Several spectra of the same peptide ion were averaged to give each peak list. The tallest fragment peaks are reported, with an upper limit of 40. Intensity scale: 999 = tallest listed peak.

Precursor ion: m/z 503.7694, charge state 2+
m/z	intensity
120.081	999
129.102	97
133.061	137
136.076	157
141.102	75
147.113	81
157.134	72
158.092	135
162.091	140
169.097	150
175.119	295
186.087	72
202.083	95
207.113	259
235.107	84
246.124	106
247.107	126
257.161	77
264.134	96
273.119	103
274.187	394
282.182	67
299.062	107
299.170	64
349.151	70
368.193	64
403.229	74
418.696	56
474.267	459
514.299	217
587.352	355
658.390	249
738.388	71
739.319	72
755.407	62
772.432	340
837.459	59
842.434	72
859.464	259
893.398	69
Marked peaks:
m/z 175.119: y1
m/z 274.187: y2
m/z 403.229: y3
m/z 474.267: y4
m/z 587.352: y5
m/z 658.390: y6
m/z 772.432: y7
m/z 859.464: y8
m/z 235.107: b2
m/z 349.151: b3
m/z 158.092: y1-NH3
m/z 257.161: y2-NH3
m/z 755.407: y7-NH3
m/z 842.434: y8-NH3
m/z 207.113: a2
m/z 186.087: NA internal
m/z 202.083: SN internal
m/z 273.119: SNA internal
m/z 299.170: NAI internal
m/z 120.081: immonium F
Putative IDs: {"FSNAIAEVR": 0.99}
Mods: none
Molecular formula: C44H71N13O14
Theoretical neutral mass: 1005.5243 Da
Matched intensity: 69%
Protein: Bifunctional protein PutA (putA, P09546)

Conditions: The sample analysed here came from Escherichia coli. The peptide ions were fragmented by HCD.